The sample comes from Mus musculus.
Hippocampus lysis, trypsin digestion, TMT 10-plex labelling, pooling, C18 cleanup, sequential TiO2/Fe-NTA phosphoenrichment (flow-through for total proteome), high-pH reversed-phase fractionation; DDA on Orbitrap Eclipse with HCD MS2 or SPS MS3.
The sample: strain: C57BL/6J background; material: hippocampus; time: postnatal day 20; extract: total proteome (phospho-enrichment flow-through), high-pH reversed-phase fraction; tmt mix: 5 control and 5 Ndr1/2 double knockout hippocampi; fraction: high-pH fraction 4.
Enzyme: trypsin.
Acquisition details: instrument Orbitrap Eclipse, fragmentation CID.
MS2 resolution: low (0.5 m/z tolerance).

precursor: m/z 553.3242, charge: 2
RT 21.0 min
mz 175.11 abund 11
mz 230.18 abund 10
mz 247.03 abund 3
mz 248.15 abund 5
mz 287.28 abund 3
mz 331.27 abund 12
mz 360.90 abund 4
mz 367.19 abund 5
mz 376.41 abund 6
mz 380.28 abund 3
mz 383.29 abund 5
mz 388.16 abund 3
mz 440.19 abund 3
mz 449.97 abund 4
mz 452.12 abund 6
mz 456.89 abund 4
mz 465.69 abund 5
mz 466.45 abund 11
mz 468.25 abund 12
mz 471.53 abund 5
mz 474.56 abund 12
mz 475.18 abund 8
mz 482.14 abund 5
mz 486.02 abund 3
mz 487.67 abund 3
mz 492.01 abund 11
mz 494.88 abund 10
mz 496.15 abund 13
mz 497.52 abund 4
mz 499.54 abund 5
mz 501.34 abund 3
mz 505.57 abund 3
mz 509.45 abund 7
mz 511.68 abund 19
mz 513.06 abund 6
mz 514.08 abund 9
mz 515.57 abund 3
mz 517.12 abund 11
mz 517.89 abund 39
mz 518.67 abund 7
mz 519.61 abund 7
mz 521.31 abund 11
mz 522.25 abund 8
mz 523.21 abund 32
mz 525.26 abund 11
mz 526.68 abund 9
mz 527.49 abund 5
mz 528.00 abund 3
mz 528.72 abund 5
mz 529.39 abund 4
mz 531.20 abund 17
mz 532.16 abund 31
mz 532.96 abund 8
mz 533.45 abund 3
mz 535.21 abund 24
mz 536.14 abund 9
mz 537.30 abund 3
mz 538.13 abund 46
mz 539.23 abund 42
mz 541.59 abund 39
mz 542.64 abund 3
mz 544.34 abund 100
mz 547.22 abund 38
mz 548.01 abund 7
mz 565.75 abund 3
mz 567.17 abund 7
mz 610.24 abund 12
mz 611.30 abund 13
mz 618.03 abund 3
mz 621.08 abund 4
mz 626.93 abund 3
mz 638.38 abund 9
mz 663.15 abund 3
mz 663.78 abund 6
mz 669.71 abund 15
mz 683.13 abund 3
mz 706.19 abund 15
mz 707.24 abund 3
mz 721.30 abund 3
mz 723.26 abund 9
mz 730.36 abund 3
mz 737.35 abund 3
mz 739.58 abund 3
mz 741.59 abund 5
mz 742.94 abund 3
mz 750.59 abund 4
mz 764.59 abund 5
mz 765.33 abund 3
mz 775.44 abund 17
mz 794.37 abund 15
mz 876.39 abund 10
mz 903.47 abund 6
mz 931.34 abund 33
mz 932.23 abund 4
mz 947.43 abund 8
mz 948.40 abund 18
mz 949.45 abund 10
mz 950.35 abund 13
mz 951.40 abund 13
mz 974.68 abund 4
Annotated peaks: y(1) +R = 175.11; y(3) +AH = 383.29; y(4) +V = 482.14; y(6) +VG = 638.38; y(7) +H = 775.44; b(1) +(tmt)-T = 331.27; b(2) +H = 468.25; b(3) +V = 567.17; b(5) +GV = 723.26; b(6) +A = 794.37; b(7) +H = 931.34; b(7)^2 = 466.45; a(2) = 440.19; precursor-H2O^2 = 544.34; b(7) M+1 = 932.23
Candidate: (tmt)-THVGVAHR
Confidence: 99%
Modified residues: a TMT 6/10/11-plex tag on the N-terminus
Calculated monoisotopic mass: 1104.6355 Da
Precursor error: -1.5 ppm
Explained intensity: 24%
From protein: Coiled-coil domain-containing protein 92 (Ccdc92, Q8VDN4)
Position in protein: 270-277